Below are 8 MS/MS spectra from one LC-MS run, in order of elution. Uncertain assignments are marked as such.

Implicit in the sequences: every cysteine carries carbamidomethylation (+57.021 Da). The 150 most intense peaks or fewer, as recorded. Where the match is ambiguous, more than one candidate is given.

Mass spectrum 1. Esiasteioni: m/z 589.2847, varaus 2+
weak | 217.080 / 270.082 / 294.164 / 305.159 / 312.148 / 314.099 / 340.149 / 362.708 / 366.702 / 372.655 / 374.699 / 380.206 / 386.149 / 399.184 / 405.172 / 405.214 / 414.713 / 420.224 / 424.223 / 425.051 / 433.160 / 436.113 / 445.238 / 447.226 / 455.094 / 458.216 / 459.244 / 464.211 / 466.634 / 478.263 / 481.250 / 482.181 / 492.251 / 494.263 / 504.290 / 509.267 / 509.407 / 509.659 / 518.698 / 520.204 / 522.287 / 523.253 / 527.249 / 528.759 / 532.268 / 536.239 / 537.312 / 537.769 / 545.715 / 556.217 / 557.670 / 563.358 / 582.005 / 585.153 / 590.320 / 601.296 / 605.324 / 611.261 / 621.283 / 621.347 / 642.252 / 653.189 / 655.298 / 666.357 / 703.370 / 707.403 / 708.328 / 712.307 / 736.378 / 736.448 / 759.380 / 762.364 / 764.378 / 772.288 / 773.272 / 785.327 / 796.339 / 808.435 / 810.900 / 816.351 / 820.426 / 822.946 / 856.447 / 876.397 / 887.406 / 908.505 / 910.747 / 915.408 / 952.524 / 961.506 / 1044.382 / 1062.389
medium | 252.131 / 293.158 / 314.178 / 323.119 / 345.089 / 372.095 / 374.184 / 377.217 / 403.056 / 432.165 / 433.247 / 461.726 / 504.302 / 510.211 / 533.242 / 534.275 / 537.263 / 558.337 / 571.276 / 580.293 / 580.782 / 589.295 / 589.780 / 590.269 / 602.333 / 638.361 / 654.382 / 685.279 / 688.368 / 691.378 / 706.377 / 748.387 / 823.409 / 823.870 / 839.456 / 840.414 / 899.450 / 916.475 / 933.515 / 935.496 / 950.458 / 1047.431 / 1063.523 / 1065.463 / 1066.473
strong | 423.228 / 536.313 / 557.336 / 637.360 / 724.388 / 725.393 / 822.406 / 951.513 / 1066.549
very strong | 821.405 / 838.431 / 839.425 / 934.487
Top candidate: not identified

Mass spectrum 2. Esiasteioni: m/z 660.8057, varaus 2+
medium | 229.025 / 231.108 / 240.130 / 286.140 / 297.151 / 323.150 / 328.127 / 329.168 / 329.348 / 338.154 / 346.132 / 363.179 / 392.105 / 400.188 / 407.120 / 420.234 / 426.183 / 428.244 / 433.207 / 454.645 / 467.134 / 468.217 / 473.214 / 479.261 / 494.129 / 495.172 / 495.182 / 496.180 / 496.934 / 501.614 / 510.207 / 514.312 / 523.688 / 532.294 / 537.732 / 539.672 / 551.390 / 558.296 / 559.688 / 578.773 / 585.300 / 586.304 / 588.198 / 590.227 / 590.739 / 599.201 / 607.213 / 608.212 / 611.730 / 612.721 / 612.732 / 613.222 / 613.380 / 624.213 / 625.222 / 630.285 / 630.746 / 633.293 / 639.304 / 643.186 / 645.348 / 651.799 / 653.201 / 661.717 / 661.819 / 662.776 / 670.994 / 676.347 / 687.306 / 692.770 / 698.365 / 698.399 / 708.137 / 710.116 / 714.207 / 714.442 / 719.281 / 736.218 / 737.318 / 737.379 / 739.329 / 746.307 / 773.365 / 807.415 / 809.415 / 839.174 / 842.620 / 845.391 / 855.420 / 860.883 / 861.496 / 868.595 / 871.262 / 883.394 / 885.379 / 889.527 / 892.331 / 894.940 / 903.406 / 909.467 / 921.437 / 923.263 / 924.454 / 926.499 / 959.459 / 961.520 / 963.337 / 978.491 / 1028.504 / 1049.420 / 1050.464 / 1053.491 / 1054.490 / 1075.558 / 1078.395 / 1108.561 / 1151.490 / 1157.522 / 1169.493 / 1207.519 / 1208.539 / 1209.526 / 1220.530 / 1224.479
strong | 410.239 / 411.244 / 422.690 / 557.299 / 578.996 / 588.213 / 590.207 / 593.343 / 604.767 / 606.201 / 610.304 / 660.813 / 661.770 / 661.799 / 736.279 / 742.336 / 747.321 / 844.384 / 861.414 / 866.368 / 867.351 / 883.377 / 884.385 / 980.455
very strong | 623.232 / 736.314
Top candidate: LGD[-18.0106]GLFLQCCR
Posterior probability: 0.75
Fragment assignments: 240.13 -> a3, 495.17 -> y3, 557.30 -> a6, 585.30 -> b6, 606.20 -> y4-NH3, 623.23 -> y4, 651.80 -> prec-H2O++, 698.37 -> b7, 719.28 -> y5-NH3, 736.31 -> y5, 737.32 -> y5 isotope, 809.42 -> b8-NH3, 866.37 -> y6-NH3, 883.39 -> y6, 1053.49 -> y8, 1207.52 -> y10

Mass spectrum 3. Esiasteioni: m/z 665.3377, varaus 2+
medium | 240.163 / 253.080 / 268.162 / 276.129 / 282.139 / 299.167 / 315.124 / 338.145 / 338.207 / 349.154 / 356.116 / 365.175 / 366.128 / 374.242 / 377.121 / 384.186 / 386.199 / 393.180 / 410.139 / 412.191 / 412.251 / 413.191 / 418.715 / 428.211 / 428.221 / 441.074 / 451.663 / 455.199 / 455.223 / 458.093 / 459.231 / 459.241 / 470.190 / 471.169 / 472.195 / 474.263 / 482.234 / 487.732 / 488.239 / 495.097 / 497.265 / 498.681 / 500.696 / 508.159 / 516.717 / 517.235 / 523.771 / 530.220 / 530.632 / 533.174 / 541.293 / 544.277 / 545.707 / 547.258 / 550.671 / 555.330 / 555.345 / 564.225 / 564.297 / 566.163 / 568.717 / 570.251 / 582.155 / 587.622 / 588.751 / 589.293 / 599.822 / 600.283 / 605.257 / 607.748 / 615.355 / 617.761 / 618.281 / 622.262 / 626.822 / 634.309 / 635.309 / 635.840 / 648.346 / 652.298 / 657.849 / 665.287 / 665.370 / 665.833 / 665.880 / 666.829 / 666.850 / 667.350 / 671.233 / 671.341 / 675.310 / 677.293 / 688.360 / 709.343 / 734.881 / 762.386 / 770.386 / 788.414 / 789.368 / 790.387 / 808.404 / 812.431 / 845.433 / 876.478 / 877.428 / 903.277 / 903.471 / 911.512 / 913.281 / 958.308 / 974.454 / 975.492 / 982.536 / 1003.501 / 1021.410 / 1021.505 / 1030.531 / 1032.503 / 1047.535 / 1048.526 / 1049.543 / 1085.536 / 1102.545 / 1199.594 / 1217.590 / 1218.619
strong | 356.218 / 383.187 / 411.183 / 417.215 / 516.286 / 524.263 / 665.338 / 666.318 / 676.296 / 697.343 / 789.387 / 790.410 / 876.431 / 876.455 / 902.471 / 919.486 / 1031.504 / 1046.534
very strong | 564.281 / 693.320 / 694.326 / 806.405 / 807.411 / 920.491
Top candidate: unassigned

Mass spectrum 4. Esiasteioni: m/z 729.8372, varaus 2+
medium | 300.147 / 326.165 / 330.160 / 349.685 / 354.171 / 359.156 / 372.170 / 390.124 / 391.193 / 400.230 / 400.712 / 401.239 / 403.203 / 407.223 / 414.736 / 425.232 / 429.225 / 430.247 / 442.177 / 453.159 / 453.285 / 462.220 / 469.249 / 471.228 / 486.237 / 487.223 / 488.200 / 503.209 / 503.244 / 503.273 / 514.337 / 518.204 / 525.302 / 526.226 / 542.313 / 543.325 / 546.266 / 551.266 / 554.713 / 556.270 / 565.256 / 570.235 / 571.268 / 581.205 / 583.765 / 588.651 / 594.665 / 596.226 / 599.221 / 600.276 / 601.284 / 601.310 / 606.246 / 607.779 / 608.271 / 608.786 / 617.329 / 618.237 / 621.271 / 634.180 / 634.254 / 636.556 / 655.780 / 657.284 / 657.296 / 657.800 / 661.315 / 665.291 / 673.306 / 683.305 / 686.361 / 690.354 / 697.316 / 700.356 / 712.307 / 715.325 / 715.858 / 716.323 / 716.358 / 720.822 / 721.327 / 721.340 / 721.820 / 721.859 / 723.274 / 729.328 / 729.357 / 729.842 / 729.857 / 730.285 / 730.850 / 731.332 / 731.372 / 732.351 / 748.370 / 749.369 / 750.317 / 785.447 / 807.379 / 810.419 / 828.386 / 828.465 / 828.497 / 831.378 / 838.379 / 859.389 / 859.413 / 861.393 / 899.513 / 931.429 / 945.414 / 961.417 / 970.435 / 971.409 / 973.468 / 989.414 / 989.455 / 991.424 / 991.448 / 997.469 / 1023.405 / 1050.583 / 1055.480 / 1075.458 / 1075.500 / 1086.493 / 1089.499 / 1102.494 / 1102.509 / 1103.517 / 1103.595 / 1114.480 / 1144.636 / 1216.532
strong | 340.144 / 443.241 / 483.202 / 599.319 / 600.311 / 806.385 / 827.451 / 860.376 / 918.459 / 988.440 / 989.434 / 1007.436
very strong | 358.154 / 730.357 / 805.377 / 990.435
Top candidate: IDELEE[-18.0106]MLTNNR
Posterior probability: 0.15
Also possible: IDELEEMLT[-18.0106]NNR, probability 0.10; LDELEEMLT[-18.0106]NNR, probability 0.10
Fragment assignments, assuming the first: 330.16 -> a3, 340.14 -> b3-H2O, 358.15 -> b3, 359.16 -> b3 isotope, 403.20 -> y3, 486.24 -> y4-H2O, 487.22 -> y4-NH3, 551.27 -> y9++, 599.32 -> y5-H2O, 600.28 -> b5, 600.31 -> y5-NH3, 601.28 -> b5 isotope, 601.31 -> y5-NH3 isotope, 617.33 -> y5, 673.31 -> y11++, 720.82 -> prec-H2O++, 721.33 -> prec-H2O++ isotope, 721.34 -> prec-NH3++, 729.84 -> prec++, 748.37 -> y6, 749.37 -> y6 isotope, 859.41 -> y7, 970.44 -> y8-H2O, 971.41 -> y8-NH3, 988.44 -> y8

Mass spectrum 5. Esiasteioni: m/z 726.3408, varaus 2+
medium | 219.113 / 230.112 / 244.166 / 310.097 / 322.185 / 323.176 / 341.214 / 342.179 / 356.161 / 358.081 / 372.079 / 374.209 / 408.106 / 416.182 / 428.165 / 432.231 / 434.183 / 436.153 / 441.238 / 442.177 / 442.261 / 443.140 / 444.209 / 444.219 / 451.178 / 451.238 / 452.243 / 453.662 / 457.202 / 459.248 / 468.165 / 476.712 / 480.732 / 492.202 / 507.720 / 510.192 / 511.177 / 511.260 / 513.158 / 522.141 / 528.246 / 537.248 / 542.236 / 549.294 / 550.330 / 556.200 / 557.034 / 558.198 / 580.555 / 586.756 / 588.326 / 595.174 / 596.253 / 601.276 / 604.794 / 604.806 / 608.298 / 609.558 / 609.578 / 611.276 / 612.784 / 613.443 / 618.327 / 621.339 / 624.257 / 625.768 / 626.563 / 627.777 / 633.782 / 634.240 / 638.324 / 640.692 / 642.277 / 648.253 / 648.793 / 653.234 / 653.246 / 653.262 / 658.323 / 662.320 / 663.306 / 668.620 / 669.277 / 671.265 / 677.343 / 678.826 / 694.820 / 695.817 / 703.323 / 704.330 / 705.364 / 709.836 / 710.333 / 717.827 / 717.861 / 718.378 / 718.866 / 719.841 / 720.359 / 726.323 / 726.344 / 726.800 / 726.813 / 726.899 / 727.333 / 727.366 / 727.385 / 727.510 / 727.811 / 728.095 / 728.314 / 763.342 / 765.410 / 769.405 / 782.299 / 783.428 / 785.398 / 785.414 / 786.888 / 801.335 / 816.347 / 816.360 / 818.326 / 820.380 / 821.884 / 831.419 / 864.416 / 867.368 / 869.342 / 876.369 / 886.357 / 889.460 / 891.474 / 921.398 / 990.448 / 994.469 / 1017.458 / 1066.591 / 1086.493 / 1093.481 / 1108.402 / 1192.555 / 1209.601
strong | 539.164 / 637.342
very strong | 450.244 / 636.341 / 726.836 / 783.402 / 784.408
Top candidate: [-18.0106]-EDTNNLFSVQFR
Posterior probability: 0.35
Fragment assignments: 310.10 -> b3-H2O, 322.19 -> y2, 432.23 -> y3-H2O, 450.24 -> y3, 539.16 -> b5-NH3, 556.20 -> b5, 604.81 -> y10-NH3++, 618.33 -> y5-H2O, 636.34 -> y5, 637.34 -> y5 isotope, 662.32 -> y11-NH3++, 669.28 -> b6, 717.83 -> prec-NH3++, 726.34 -> prec++, 765.41 -> y6-H2O, 783.40 -> y6, 784.41 -> y6 isotope, 785.41 -> y6 2nd isotope, 816.36 -> b7, 886.36 -> b8-NH3

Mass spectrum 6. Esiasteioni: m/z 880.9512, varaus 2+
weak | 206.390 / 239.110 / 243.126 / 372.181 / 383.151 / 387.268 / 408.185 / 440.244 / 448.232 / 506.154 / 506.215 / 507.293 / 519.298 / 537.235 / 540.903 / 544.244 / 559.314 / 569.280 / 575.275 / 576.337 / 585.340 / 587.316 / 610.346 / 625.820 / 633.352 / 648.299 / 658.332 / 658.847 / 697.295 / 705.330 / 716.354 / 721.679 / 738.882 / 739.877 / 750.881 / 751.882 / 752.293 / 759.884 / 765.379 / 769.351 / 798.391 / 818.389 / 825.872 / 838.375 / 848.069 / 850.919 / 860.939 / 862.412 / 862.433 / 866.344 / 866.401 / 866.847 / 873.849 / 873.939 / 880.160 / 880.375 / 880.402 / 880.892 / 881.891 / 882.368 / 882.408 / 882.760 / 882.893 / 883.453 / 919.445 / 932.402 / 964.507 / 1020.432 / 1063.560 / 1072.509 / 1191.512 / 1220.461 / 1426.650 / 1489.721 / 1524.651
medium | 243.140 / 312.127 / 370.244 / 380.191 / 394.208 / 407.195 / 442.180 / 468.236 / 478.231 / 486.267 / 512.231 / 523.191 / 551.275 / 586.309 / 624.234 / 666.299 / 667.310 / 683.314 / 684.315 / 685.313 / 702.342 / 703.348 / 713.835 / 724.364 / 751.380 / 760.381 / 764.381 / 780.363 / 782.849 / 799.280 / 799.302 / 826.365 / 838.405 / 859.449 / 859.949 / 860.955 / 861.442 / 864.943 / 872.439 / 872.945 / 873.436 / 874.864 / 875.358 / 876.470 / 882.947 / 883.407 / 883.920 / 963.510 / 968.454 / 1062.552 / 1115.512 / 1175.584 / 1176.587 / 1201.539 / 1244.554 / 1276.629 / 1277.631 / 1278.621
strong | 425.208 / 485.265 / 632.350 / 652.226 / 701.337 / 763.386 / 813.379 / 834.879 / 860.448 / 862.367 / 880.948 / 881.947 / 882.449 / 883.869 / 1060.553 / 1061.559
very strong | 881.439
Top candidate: unknown

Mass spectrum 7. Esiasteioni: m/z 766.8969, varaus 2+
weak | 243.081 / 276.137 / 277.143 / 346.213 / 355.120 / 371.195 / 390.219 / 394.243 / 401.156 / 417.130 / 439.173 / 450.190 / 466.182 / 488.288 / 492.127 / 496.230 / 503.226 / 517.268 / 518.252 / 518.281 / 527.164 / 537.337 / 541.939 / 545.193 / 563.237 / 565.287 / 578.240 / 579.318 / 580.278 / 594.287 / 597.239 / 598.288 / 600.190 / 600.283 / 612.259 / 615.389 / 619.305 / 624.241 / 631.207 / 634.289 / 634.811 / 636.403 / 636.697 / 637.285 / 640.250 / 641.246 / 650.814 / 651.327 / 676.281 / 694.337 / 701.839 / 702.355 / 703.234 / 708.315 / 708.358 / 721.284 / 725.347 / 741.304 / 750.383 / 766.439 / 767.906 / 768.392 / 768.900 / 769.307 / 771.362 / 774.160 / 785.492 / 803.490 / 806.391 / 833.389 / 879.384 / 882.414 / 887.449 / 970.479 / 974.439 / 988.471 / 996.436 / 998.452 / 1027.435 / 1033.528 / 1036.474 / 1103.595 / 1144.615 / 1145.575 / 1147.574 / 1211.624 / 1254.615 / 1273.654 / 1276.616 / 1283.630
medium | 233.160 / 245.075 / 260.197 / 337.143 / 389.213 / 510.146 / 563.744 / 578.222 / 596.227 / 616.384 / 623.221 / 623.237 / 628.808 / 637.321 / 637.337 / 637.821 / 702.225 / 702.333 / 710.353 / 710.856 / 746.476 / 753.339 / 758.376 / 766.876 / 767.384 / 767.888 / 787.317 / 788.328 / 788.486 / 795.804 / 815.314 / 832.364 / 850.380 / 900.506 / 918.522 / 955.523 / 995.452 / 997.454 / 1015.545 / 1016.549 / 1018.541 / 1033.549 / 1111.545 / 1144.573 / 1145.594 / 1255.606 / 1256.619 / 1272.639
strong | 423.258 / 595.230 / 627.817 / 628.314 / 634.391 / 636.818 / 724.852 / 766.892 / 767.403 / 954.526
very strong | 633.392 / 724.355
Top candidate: LFQED[-18.0106]DGIPLYLK
Posterior probability: 0.65
Also possible: LFQE[-18.0106]DDGIPLYLK, probability 0.10; LFQEDD[-18.0106]GIPLYLK, probability 0.10
Localization is not certain.
Fragment assignments, assuming the first: 233.16 -> a2, 260.20 -> y2, 355.12 -> QED[-18.0106] internal, 389.21 -> b3, 390.22 -> b3 isotope, 423.26 -> y3, 518.25 -> b4, 627.82 -> y11-H2O++, 628.31 -> y11-NH3++, 633.39 -> y5, 634.39 -> y5 isotope, 636.82 -> y11++, 637.32 -> y11++ isotope, 701.84 -> y12-NH3++, 710.35 -> y12++, 710.86 -> y12++ isotope, 746.48 -> y6, 758.38 -> prec-NH3++, 766.89 -> prec++, 769.31 -> b7-H2O, 787.32 -> b7, 803.49 -> y7, 900.51 -> y8-H2O, 918.52 -> y8, 997.45 -> b9, 998.45 -> b9 isotope, 1015.55 -> y9, 1016.55 -> y9 isotope, 1144.57 -> y10, 1145.58 -> y10 isotope, 1254.62 -> y11-H2O, 1255.61 -> b11-H2O, 1256.62 -> b11-H2O isotope, 1272.64 -> y11

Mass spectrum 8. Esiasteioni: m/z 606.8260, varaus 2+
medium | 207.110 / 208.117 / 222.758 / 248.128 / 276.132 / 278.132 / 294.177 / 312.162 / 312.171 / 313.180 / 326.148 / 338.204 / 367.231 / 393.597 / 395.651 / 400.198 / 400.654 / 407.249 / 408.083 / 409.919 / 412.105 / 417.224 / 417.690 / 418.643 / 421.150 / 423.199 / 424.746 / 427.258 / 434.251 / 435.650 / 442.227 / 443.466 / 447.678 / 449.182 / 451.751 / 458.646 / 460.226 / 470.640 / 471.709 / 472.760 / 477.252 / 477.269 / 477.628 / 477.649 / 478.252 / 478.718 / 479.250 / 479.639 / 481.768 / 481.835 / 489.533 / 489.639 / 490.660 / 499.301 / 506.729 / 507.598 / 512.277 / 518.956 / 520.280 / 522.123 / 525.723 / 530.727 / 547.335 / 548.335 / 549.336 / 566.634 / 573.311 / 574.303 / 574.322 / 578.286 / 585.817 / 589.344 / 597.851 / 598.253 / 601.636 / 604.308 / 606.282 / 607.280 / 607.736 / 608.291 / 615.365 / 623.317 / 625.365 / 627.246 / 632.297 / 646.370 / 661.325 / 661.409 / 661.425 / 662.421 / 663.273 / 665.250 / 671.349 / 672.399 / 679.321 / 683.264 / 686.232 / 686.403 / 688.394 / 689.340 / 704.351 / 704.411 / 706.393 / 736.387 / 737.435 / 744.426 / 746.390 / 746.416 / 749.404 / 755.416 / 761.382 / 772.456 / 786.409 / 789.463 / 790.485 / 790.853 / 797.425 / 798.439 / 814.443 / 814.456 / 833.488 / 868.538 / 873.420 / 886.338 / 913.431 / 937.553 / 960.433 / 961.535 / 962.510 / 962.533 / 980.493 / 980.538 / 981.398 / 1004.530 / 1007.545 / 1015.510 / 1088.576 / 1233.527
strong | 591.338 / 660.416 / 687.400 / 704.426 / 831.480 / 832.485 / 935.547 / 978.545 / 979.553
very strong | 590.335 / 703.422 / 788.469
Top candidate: SFFQLLMK[+43.0058]R
Posterior probability: 0.90
Theoretical neutral mass: 1211.6485 Da; Bonds covered: 5 of 8
Fragment assignments: 207.11 -> a2, 423.20 -> FFQ internal, 460.23 -> y3-NH3, 477.25 -> y3, 573.31 -> y4-NH3, 590.34 -> y4, 623.32 -> b5, 686.40 -> y5-NH3, 703.42 -> y5, 704.43 -> y5 isotope, 736.39 -> b6, 814.46 -> y6-NH3, 831.48 -> y6, 832.49 -> y6 isotope, 833.49 -> y6 2nd isotope, 978.55 -> y7, 979.55 -> y7 isotope

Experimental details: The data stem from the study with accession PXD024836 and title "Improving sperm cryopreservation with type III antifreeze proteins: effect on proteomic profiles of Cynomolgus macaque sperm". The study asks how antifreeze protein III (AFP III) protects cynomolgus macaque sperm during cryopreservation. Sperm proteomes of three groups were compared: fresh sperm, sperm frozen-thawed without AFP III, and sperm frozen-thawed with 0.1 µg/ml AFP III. Sample conditions: organism: Macaca fascicularis; material: sperm. Digestion: trypsin. The data come from timsTOF Pro.